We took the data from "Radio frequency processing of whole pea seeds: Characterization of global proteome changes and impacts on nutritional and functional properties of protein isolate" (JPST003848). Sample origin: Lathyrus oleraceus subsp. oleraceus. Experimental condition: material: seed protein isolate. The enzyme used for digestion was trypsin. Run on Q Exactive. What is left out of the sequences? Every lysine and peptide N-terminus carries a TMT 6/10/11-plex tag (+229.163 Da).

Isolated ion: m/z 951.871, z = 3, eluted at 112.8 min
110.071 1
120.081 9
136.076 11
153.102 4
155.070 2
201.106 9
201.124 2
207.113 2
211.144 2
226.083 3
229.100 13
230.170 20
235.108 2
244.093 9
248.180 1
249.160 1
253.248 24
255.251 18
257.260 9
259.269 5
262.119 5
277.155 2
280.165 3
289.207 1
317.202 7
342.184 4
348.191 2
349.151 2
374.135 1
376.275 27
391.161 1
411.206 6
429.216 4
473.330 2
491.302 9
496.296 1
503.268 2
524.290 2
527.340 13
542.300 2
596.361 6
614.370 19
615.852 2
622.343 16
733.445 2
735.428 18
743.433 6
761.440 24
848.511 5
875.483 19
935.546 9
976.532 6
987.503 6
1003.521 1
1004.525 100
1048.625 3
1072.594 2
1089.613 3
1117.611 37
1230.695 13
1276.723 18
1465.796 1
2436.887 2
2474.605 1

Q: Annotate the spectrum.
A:
376.28 y1
491.30 y2
622.34 y3
735.43 y4
848.51 y5
935.55 y6
1048.63 y7
1276.72 y9
317.20 b1
527.34 b3
614.37 b4
761.44 b5
875.48 b6
1004.53 b7
1117.61 b8
1230.70 b9
596.36 b4-18
743.43 b5-18
987.50 b7-17
289.21 a1
733.45 a5
976.53 a7
1089.61 a8
201.11 internal PM-28
201.12 internal LS
207.11 internal SF-28
211.14 internal PL
226.08 internal NE-18
229.10 internal PM
235.11 internal SF
244.09 internal NE
249.16 internal IY-28
262.12 internal FN
277.16 internal IY
342.18 internal LPM
348.19 internal LSF
349.15 internal SFN
391.16 internal FNE
429.22 internal PMLS
542.30 internal PMLSI
120.08 Imm-F
136.08 Imm-Y
230.17 intact tag

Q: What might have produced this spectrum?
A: SPLSFNEIIYALPMLSILMDK (99%)

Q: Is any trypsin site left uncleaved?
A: None.

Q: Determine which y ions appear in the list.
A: y1, y2, y3, y4, y5, y6, y7 and y9.

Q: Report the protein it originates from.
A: leucine--tRNA ligase (KIW84_054755, A0A9D5AIW8, Pisum sativum), residues 399 to 419.